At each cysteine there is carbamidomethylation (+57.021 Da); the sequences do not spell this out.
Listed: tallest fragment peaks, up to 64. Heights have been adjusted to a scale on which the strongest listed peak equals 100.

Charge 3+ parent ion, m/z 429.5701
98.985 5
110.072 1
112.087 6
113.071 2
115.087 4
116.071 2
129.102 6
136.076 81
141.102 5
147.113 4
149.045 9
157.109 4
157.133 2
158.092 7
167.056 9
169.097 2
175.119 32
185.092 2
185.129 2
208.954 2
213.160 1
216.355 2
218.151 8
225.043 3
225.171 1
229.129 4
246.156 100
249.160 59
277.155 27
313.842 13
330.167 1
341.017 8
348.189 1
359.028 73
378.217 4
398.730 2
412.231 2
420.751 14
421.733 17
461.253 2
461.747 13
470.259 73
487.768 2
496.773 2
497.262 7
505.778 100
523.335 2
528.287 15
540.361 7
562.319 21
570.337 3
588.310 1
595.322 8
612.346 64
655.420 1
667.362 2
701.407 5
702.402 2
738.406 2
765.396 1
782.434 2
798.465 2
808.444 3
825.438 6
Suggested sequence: YLAPSARPGAGAR
Match confidence: 99%
Chemical formula: C56H91N19O16
Monoisotopic mass: 1285.6891 Da
Error: -0.5 ppm
Bond coverage: 8 of 12
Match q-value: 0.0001
From protein: Aminopeptidase N (FRAAL1606, Q0RQB5)
Location: 640-652
Protein's organism: Frankia alni
Stretches of unproven order: A6-R7, P8-G11
Ions assigned:
98.985 5 unknown
110.072 1 unknown
112.087 6 immonium R-NH3
113.071 2 unknown
115.087 4 unknown
116.071 2 unknown
129.102 6 unknown
136.076 81 immonium Y
141.102 5 int AP-CO
147.113 4 unknown
149.045 9 unknown
157.109 4 y1-H2O
157.133 2 int LA-CO
158.092 7 y1-NH3
167.056 9 unknown
169.097 2 int AP
175.119 32 y1
185.092 2 int PS
185.129 2 int LA
208.954 2 unknown
213.160 1 unknown
216.355 2 unknown
218.151 8 unknown
225.043 3 unknown
225.171 1 unknown
229.129 4 y2-NH3
246.156 100 y2
249.160 59 a2
277.155 27 b2
313.842 13 y10+++
330.167 1 unknown
341.017 8 unknown
348.189 1 b3
359.028 73 unknown
378.217 4 y8++
398.730 2 unknown
412.231 2 int PSAR
420.751 14 unknown
421.733 17 y9++
461.253 2 y10-H2O++
461.747 13 y10-NH3++
470.259 73 y10++
487.768 2 unknown
496.773 2 y11-H2O++
497.262 7 y11-NH3++
505.778 100 y11++
523.335 2 unknown
528.287 15 y6
540.361 7 unknown
562.319 21 y12++
570.337 3 unknown
588.310 1 unknown
595.322 8 unknown
612.346 64 unknown
655.420 1 unknown
667.362 2 y7-NH3
701.407 5 unknown
702.402 2 unknown
738.406 2 y8-NH3
765.396 1 unknown
782.434 2 unknown
798.465 2 unknown
808.444 3 unknown
825.438 6 y9-NH3

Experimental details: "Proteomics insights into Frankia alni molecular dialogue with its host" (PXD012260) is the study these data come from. Species sampled: Frankia alni ACN14a. Sample details: strain: ACN14a. The proteins were cleaved with trypsin. The peptides were measured on Q Exactive.